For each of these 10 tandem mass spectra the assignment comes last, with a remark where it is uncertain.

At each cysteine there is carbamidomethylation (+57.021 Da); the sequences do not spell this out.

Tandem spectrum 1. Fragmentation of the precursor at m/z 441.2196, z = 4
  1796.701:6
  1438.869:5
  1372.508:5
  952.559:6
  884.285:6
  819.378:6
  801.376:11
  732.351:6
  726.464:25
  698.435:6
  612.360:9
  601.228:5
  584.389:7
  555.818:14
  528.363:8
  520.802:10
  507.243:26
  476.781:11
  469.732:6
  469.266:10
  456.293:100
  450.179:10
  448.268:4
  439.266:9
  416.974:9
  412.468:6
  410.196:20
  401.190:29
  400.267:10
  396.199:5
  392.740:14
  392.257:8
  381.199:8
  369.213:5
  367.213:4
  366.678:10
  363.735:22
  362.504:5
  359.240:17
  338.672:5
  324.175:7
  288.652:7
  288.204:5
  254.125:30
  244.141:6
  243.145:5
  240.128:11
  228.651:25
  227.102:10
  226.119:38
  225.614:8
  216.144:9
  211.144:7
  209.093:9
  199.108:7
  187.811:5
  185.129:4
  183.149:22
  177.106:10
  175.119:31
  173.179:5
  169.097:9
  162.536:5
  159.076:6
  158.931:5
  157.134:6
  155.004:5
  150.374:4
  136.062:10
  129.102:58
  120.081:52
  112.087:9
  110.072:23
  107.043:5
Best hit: RSHS[+79.9663]GPAGSFNKPAIR
Est. probability: 95%
Interpreted peaks:
175.119	y1
288.204	y2
359.240	y3
456.293	y4
228.651	y4(2+)
584.389	y5
698.435	y6
244.141	b2
381.199	b3
439.266	y4-NH3
225.614	b4-H3PO4(2+)
507.243	b5-H3PO4
254.125	b5-H3PO4(2+)
732.351	b8-H3PO4
366.678	b8-H3PO4(2+)
819.378	b9-H3PO4
410.196	b9-H3PO4(2+)
450.179	b9-H2O(2+)
216.144	a2
157.134	int. AI-CO
169.097	int. PA
185.129	int. AI
226.119	int. GPA
243.145	int. NK
110.072	H immonium
112.087	R-NH3 immonium
120.081	F immonium

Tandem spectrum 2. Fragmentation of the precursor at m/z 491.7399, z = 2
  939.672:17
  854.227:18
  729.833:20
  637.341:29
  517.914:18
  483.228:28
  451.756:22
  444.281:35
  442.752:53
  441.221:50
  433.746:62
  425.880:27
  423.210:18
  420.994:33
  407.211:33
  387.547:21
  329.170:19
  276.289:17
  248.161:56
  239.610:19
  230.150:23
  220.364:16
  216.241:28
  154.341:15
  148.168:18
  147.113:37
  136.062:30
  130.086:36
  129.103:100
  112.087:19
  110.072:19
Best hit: not identified

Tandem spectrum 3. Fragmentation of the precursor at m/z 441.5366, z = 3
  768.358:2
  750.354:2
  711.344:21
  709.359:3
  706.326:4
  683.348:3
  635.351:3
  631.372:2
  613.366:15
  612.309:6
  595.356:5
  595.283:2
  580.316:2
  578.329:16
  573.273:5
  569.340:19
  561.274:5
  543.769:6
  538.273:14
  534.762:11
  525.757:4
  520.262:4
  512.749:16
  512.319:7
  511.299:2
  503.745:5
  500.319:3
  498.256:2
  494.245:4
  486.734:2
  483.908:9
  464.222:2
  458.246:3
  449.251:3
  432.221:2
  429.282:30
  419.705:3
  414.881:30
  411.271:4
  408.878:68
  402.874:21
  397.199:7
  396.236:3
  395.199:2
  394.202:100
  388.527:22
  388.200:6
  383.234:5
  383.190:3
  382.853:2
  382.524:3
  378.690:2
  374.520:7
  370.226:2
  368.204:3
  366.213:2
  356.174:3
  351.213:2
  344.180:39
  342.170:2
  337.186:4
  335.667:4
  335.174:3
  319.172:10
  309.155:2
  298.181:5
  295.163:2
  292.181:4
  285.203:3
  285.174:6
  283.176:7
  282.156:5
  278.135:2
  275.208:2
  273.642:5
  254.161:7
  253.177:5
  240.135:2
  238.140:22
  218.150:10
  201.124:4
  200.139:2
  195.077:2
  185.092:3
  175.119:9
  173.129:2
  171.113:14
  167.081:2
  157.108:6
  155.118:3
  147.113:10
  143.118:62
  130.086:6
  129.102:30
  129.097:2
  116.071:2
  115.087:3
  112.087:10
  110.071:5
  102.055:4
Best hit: RPNTS[+79.9663]PDRGSR
Est. probability: 95%
Interpreted peaks:
175.119	y1
319.172	y3
238.140	y4(2+)
344.180	y6(2+)
254.161	b2
368.204	b3
157.108	y1-H2O
458.246	y4-NH3
573.273	y5-NH3
335.174	y6-H2O(2+)
335.667	y6-NH3(2+)
378.690	y7-H3PO4(2+)
534.762	y10-H3PO4(2+)
538.273	b5-H3PO4
750.354	b7-H3PO4
525.757	b10-H3PO4(2+)
408.878	prec-H3PO4(3+)
112.087	R-NH3 immonium

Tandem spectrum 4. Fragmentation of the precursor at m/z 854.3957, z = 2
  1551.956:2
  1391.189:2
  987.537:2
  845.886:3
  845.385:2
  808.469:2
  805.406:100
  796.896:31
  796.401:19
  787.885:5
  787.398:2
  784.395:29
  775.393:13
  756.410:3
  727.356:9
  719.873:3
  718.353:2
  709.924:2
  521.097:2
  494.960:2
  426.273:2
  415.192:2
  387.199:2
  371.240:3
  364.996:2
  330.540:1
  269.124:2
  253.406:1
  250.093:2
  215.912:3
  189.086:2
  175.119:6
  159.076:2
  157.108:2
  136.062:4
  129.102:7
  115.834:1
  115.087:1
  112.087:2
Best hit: not identified

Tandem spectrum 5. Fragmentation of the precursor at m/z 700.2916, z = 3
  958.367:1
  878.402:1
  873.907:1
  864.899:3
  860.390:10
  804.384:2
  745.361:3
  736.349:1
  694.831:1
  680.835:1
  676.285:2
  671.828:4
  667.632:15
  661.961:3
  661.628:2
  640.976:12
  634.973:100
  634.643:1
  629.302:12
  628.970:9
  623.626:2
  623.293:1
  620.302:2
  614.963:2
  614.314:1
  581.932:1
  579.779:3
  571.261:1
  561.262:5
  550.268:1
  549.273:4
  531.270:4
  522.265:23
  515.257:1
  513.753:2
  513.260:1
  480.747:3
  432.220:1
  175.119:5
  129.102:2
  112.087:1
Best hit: AGETRFT[+79.9663]DT[+79.9663]RKDEQER
Est. probability: 75%
Other contenders: AGET[+79.9663]RFTDT[+79.9663]RKDEQER, probability 20%
Interpreted peaks for the leading candidate:
175.119	y1
432.220	y3
561.262	y4
676.285	y5
804.384	y6
480.747	y7(2+)
515.257	b5
958.367	b8
522.265	y8-H3PO4(2+)
579.779	y9-H3PO4(2+)
745.361	b7-H3PO4
860.390	b8-H3PO4
667.632	prec-H3PO4(3+)
112.087	R-NH3 immonium

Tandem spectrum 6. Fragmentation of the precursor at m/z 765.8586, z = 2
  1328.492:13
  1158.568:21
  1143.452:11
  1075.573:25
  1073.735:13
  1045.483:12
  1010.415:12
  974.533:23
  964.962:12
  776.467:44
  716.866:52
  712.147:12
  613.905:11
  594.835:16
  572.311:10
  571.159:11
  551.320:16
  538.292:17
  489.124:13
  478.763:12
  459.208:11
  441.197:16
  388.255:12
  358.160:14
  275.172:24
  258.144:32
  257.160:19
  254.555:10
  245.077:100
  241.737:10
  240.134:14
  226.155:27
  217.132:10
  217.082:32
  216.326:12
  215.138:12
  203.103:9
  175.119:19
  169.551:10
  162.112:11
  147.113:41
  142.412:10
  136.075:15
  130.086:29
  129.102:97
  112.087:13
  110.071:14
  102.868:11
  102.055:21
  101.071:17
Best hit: DELTES[+79.9663]PKYIQK
Est. probability: 95%
Interpreted peaks:
147.113	y1
275.172	y2
388.255	y3
551.320	y4
776.467	y6
245.077	b2
358.160	b3
459.208	b4
1143.452	b9
129.102	y1-H2O
130.086	y1-NH3
257.160	y2-H2O
258.144	y2-NH3
974.533	y8-H3PO4
1075.573	y9-H3PO4
538.292	y9-H3PO4(2+)
594.835	y10-H3PO4(2+)
441.197	b4-H2O
1045.483	b9-H3PO4
1158.568	b10-H3PO4
217.082	a2
716.866	prec-H3PO4(2+)
215.138	int. LT
226.155	int. PK
101.071	Q immonium
102.055	E immonium
136.075	Y immonium

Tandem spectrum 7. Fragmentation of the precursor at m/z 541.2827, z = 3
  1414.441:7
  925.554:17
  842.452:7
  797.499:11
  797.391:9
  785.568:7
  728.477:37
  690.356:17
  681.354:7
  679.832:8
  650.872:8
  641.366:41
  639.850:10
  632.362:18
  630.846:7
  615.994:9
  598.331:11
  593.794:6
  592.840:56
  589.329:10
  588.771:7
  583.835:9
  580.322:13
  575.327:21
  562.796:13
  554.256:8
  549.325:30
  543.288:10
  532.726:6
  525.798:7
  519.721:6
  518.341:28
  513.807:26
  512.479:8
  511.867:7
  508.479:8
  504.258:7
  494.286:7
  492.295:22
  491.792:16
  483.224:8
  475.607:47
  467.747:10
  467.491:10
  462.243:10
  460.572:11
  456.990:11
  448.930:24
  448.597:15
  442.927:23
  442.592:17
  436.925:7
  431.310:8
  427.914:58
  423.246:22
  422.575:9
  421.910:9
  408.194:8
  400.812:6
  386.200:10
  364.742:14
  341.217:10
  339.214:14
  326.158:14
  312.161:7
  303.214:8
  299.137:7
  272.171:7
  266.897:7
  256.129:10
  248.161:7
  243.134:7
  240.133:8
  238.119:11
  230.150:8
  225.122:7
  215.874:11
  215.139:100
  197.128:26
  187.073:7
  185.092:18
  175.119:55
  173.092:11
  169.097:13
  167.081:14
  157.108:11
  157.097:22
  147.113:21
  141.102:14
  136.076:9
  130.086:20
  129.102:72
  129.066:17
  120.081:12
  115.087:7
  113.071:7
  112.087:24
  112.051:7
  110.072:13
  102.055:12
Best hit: EIPSATQS[+79.9663]PISKKR
Est. probability: 95%
Interpreted peaks:
175.119	y1
303.214	y2
431.310	y3
518.341	y4
728.477	y6
364.742	y6(2+)
562.796	y9(2+)
690.356	y12(2+)
460.572	y12(3+)
243.134	b2
157.108	y1-H2O
797.499	y7-H3PO4
925.554	y8-H3PO4
513.807	y9-H3PO4(2+)
549.325	y10-H3PO4(2+)
592.840	y11-H3PO4(2+)
641.366	y12-H3PO4(2+)
681.354	y12-H2O(2+)
225.122	b2-H2O
102.055	a1
215.139	a2
238.119	int. PSA-H2O
256.129	int. PSA
112.087	R-NH3 immonium

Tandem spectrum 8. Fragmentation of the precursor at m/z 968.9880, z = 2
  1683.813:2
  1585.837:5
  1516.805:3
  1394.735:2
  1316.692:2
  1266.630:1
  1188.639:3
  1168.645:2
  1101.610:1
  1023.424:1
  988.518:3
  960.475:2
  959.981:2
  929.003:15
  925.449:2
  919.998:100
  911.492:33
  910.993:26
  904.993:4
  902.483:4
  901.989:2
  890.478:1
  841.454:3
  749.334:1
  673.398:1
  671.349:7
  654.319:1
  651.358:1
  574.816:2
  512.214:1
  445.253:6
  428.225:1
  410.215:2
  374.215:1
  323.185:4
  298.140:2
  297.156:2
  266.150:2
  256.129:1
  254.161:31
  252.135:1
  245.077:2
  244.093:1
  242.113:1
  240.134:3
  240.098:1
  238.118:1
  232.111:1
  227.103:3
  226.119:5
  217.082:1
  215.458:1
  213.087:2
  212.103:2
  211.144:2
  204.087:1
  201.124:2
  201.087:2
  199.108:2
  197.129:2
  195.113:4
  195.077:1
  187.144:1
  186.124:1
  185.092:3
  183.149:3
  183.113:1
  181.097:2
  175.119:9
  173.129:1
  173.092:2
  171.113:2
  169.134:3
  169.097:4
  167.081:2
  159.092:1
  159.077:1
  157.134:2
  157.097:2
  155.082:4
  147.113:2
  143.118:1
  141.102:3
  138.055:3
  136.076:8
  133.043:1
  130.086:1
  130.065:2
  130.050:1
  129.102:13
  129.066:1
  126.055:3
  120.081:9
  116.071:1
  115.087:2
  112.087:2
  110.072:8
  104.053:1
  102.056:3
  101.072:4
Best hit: RPS[+79.9663]SLQSLFGLPEAAGAR
Est. probability: 85%
Other contenders: RPSS[+79.9663]LQSLFGLPEAAGAR, probability 15%
Interpreted peaks for the leading candidate:
175.119	y1
374.215	y4
445.253	y5
671.349	y7
841.454	y9
988.518	y10
1101.610	y11
1188.639	y12
1316.692	y13
1516.805	y15
1683.813	y16
254.161	b2
749.334	b6
1266.630	b11
428.225	y5-NH3
654.319	y7-NH3
1585.837	y16-H3PO4
323.185	b3-H3PO4
410.215	b4-H3PO4
651.358	b6-H3PO4
1168.645	b11-H3PO4
1394.735	b13-H3PO4
919.998	prec-H3PO4(2+)
959.981	prec-H2O(2+)
960.475	prec-NH3(2+)
129.066	int. AG
143.118	int. GL-CO
171.113	int. GL
173.092	int. EA-CO
173.129	int. SL-CO
183.113	int. SL-H2O
183.149	int. LP-CO
199.108	int. PE-CO
201.087	int. EA
201.124	int. SL
211.144	int. LP
227.103	int. PE
298.140	int. PEA
101.072	Q immonium
102.056	E immonium
112.087	R-NH3 immonium
120.081	F immonium

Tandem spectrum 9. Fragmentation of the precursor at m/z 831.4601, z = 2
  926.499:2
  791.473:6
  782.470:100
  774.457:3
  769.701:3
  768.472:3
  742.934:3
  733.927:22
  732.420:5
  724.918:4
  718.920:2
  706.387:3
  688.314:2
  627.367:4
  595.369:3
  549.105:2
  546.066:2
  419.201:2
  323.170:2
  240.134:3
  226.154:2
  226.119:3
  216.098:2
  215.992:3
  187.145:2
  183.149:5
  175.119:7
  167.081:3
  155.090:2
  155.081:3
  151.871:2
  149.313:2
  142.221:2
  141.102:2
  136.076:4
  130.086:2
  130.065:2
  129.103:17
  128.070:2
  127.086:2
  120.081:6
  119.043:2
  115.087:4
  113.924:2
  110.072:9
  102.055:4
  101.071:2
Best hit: no peptide assigned

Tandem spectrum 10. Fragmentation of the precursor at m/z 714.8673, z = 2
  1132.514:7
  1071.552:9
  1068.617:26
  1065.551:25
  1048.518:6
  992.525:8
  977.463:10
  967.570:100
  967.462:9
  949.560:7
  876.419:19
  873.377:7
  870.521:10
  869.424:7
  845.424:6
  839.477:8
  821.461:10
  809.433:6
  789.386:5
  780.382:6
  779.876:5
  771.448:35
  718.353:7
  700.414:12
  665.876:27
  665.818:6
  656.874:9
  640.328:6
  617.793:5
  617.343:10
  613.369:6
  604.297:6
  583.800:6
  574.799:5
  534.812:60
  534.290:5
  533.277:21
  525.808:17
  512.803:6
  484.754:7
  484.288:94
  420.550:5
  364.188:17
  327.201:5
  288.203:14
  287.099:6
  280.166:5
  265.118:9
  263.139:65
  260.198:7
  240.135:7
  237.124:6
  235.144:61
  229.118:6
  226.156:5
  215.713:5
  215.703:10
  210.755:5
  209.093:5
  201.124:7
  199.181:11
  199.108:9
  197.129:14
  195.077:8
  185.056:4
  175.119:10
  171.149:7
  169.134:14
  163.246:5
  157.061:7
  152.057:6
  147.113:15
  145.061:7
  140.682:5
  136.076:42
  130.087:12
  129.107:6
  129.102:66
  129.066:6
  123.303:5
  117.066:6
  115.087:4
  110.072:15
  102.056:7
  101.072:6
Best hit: VYTPVASRQS[+79.9663]LK
Est. probability: 60%
Other contenders: VYTPVAS[+79.9663]RQSLK, probability 40%
Interpreted peaks for the leading candidate:
147.113	y1
260.198	y2
869.424	y7
484.754	y8(2+)
1065.551	y9
533.277	y9(2+)
583.800	y10(2+)
263.139	b2
364.188	b3
129.102	y1-H2O
130.087	y1-NH3
700.414	y6-H3PO4
780.382	y6-H2O
771.448	y7-H3PO4
870.521	y8-H3PO4
967.570	y9-H3PO4
1048.518	y9-NH3
484.288	y9-H3PO4(2+)
1068.617	y10-H3PO4
534.812	y10-H3PO4(2+)
574.799	y10-H2O(2+)
1071.552	b10-H3PO4
235.144	a2
665.876	prec-H3PO4(2+)
169.134	int. PV-CO
197.129	int. PV
199.108	int. TP
237.124	int. YT-CO
265.118	int. YT
101.072	Q immonium
136.076	Y immonium

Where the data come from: The sample is from Homo sapiens. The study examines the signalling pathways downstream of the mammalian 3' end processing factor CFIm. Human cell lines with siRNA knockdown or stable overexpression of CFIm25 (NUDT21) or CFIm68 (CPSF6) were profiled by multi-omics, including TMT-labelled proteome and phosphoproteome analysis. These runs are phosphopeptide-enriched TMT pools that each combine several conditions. Measurements were performed with Q Exactive HF as the instrument.